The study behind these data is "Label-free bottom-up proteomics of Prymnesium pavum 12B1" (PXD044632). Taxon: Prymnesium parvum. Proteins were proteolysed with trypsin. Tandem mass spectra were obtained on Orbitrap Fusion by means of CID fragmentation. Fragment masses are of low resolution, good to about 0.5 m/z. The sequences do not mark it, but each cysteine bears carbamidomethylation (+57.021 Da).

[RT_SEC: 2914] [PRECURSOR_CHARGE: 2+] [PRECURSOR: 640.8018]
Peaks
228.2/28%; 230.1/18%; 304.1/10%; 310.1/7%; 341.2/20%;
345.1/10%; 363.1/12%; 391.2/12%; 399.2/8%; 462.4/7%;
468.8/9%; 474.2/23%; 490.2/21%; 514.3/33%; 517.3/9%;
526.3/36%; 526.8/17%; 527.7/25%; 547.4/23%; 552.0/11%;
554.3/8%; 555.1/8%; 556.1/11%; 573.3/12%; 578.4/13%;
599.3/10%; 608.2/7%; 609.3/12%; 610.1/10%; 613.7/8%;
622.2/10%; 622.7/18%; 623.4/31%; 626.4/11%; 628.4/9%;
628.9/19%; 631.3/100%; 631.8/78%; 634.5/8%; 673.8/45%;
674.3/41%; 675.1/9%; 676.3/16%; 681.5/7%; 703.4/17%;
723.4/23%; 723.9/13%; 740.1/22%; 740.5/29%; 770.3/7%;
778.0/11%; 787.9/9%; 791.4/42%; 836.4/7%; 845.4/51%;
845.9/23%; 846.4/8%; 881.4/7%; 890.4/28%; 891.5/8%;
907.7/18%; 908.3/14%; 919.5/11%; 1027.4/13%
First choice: GPVHVDGWEER
Est. probability: 98%
Could also be: nothing close
Mods: none
Molecular formula: C56H81N17O18
Calculated monoisotopic mass: 1279.5945 Da
Precursor mass error: -4.3 ppm
Explained intensity: 23%
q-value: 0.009
From protein: K Homology domain-containing protein (AB1Y20_008701, A0AB34IT52)
Position in protein: 268-278
Species: Prymnesium parvum
Peaks accounted for: 304.1 y2+; 363.1 a4+; 391.2 b4+; 462.4 a5+; 490.2 b5+; 514.3 y8++; 631.8 precursor-H2O++; 676.3 y5+; 791.4 y6+; 890.4 y7+; 891.5 y7+ isotope; 1027.4 y8+